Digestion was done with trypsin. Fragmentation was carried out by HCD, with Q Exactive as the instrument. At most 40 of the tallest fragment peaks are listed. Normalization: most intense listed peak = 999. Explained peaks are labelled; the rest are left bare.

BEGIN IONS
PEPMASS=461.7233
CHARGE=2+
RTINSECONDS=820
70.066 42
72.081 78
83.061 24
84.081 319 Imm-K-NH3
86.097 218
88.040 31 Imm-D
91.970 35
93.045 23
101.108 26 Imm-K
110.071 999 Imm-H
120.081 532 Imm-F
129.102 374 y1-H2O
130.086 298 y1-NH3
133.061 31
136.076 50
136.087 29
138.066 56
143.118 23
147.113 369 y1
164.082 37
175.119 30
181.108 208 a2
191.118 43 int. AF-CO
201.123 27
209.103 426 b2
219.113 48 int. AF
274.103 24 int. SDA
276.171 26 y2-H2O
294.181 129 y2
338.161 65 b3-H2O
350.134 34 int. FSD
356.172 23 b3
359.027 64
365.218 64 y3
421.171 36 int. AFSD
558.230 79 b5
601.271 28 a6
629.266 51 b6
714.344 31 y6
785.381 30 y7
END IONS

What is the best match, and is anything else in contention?
HAFSDAFK (99%)